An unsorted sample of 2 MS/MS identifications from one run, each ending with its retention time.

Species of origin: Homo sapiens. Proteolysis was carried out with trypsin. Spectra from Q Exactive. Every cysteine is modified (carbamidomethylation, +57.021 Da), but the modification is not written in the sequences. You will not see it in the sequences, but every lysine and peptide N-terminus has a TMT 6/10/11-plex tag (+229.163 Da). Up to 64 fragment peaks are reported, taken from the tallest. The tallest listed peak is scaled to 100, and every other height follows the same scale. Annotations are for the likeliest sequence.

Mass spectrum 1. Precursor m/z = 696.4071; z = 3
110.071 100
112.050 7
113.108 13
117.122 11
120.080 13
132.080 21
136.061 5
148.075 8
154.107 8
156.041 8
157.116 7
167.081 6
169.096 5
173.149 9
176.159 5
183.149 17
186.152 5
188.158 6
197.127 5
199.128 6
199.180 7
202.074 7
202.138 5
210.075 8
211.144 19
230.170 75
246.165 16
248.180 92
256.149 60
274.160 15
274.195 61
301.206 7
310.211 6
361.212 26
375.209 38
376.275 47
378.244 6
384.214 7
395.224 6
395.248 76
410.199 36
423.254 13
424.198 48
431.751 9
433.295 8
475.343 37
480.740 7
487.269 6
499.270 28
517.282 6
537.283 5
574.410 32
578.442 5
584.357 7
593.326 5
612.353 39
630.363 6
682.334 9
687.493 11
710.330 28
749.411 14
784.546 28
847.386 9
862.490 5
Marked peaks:
- y1, 376.28
- y2, 475.34
- y3, 574.41
- y4, 687.49
- y5, 784.55
- b1, 301.21
- b4, 710.33
- b5, 847.39
- b5++, 424.20
- b6++, 480.74
- b7++, 537.28
- b3-H3PO4, 499.27
- b4-H3PO4, 612.35
- b5-H3PO4, 749.41
- b5-H3PO4++, 375.21
- b6-H3PO4, 862.49
- b6-H3PO4++, 431.75
- a4, 682.33
- internal-PLV, 310.21
- Imm-H, 110.07
- whole tag, 230.17
Suggested sequence: AS[+79.9663]ELHLLETPLVVK
Estimated probability: 90%
RT (min): 92.7

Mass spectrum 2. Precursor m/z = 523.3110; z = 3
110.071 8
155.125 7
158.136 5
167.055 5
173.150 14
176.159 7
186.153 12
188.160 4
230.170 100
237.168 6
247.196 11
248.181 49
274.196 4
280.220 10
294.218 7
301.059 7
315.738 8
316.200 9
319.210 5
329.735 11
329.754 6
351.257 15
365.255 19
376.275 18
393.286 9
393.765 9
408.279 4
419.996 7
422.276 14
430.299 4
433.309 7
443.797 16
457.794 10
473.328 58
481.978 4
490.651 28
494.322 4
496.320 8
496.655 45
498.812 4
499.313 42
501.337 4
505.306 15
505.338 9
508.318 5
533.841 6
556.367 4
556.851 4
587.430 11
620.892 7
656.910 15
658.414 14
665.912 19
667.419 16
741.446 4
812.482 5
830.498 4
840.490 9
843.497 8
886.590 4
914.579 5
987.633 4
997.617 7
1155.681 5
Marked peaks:
- y1, 376.28
- y2, 473.33
- y2++, 237.17
- b1, 587.43
- b1++, 294.22
- b2++, 329.74
- b3++, 365.26
- b4++, 393.77
- b5++, 422.28
- b6, 914.58
- b6++, 457.79
- y3-H3PO4, 556.37
- y6-H3PO4, 741.45
- y7-H3PO4, 812.48
- b7-H3PO4, 997.62
- b7-H3PO4++, 499.31
- a6, 886.59
- p-H3PO4+++, 490.65
- whole tag, 230.17
Suggested sequence: KAAGGAT[+79.9663]PK
Estimated probability: 99%
RT (min): 38.2